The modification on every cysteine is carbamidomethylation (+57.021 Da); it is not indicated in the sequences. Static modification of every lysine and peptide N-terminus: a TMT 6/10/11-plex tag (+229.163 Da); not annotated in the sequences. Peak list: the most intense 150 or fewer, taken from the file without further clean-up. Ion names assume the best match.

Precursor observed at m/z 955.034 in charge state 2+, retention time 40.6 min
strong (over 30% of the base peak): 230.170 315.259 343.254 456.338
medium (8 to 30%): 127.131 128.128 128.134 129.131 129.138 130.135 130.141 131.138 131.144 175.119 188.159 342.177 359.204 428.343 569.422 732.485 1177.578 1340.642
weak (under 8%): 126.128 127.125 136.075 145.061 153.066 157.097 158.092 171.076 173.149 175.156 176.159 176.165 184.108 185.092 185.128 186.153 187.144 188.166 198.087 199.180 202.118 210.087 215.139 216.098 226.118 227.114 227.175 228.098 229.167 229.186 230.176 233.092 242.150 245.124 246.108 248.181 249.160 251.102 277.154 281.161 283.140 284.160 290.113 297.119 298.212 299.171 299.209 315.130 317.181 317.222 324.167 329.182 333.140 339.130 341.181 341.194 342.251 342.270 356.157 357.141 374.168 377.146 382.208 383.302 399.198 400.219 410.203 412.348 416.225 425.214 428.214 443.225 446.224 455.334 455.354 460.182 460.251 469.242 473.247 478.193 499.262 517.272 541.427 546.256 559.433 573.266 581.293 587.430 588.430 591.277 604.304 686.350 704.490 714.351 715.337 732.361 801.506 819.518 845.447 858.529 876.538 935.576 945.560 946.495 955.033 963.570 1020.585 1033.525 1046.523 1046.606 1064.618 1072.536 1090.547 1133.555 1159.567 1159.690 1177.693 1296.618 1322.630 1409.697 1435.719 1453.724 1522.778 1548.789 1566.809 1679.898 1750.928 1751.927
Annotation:
175.12  y1 +R
359.20  y3 +PS
460.25  y4 +T
517.27  y5 +G
604.30  y6 +S
732.36  y7 +Q
845.45  y8 +L
946.50  y9 +T
1033.53  y10 +S
1090.55  y11 +G
1177.58  y12 +S
1340.64  y13 +Y
1453.72  y14 +I
1566.81  y15 +L
343.25  b1 +L
456.34  b2 +L
569.42  b3 +I
732.49  b4 +Y
819.52  b5 +S
876.54  b6 +G
963.57  b7 +S
1064.62  b8 +T
1177.69  b9 +L
158.09  y1-NH3
245.12  y2-NH3
341.19  y3-H2O
342.18  y3-NH3
443.23  y4-NH3
499.26  y5-H2O
714.35  y7-H2O
715.34  y7-NH3
1072.54  y11-H2O
1159.57  y12-H2O
1322.63  y13-H2O
1435.72  y14-H2O
1548.79  y15-H2O
801.51  b5-H2O
858.53  b6-H2O
945.56  b7-H2O
1046.61  b8-H2O
1159.69  b9-H2O
315.26  a1
428.34  a2
541.43  a3
704.49  a4
935.58  a7
955.03  precursor 2+
145.06  SG internal
157.10  PS-CO internal
185.09  PS internal
187.14  TL-CO internal
198.09  QS-H2O internal
199.18  LI-CO internal
215.14  TL internal
216.10  QS internal
227.18  LI internal
228.10  GST-H2O internal
233.09  YS-H2O internal
242.15  LQ internal
246.11  GST internal
249.16  IY-CO internal
251.10  YS internal
277.15  IY internal
329.18  LQS internal
333.14  SGST internal
374.17  QSGT internal
136.08  immonium Y
230.17  whole tag
126.13  reporter ion
127.13  reporter ion
127.13  reporter ion
128.13  reporter ion
128.13  reporter ion
129.13  reporter ion
129.14  reporter ion
130.14  reporter ion
130.14  reporter ion
131.14  reporter ion
131.14  reporter ion
Peptide candidates:
1) LLIYSGSTLQSGTPSR | 99%
Mods: only the fixed ones | Monoisotopic mass: 1908.0519 Da | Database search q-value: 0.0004 | Order not fixed by the main ion series: P14-S15

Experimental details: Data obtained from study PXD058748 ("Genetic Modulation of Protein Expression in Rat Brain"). The sample analysed here came from Rattus norvegicus. Sample conditions: material: whole brain. Cleaved with trypsin. The instrument was Orbitrap Fusion, and the fragmentation method was HCD.